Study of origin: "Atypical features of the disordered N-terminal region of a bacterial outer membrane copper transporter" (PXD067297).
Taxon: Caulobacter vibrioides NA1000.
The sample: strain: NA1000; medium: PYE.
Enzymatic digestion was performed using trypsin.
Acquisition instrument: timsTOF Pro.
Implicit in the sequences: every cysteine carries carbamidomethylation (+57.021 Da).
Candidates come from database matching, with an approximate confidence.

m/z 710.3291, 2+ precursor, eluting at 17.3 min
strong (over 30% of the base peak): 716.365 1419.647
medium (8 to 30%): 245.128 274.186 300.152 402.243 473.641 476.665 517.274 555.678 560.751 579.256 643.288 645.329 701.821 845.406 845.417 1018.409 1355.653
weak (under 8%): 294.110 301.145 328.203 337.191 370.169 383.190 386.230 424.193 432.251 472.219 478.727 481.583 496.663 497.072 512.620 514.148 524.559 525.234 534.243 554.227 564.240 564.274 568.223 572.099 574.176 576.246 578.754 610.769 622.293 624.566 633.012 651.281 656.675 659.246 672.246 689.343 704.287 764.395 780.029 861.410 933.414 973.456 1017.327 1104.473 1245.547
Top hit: LDAM[+15.9949]QEAQDQVR (firm, 99%)
Elemental formula: C56H94N18O23S
Calculated mass: 1418.6460 Da
Precursor error: -1.7 ppm
Explained intensity: 51%
Cleavages seen: 9 of 11
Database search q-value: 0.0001
Organism: Caulobacter vibrioides
Order not shown by the fragments: L1-A3
Fragment matches:
1419.65,precursor
716.37,y6
517.27,y4
701.82,precursor-17(2+)
845.41,y7
645.33,y5
274.19,y2
402.24,y3
300.15,b3
1018.41,b9
560.75,y9(2+)
704.29,b6
383.19,b4-64
1245.55,b11
973.46,y8
478.73,y8-17(2+)